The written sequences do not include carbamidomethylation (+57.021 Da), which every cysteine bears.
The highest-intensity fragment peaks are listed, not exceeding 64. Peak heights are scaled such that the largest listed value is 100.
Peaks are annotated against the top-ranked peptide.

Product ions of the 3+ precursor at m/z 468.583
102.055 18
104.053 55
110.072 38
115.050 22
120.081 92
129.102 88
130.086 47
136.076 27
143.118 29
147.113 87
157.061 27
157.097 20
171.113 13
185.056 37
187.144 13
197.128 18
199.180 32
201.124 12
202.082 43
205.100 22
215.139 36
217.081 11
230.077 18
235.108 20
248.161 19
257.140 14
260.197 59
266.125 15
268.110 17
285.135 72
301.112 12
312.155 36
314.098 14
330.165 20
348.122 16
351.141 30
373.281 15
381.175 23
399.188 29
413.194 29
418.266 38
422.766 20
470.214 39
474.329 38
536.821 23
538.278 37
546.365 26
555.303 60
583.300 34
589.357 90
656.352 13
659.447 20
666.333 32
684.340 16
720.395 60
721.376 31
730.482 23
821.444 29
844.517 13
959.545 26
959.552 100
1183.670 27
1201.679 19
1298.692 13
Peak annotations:
* 120.081 = imm(F)
* 589.357 = y5
* 129.102 = y1-H2O
* 147.113 = y1
* 285.135 = b2
* 720.395 = y6
* 555.303 = a5
* 260.197 = y2
* 104.053 = imm(M)
* 130.086 = y1-NH3
* 470.214 = b4
* 110.072 = imm(H)
* 474.329 = y4
* 215.139 = internal LT
* 312.155 = internal DTI-H2O
* 583.300 = b5
* 666.333 = b6-H2O
* 143.118 = internal GL-CO
* 399.188 = b7-H2O^2
* 413.194 = b3
* 821.444 = y7
* 330.165 = internal DTI
* 197.128 = internal LT-H2O
* 684.340 = b6
* 348.122 = internal TMD
* 266.125 = internal HQ
* 373.281 = y3
* 257.140 = a2
* 187.144 = y3^2
* 656.352 = a6
* 171.113 = internal GL
* 217.081 = internal DT
Best match: FHQGLTMDTILK
Estimated probability: 0.99
Elemental formula: C63H102N16O18S; Calculated monoisotopic mass: 1402.7279 Da; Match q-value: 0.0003

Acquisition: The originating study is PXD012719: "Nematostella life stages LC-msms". The sample was sourced from Nematostella vectensis. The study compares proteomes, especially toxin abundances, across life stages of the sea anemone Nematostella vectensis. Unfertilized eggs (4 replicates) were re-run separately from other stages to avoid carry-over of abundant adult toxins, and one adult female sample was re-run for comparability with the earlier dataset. Proteins were subjected to digestion with trypsin. Instrument for these spectra: Q Exactive. Charge deconvolution was applied to those fragments whose charge was readable.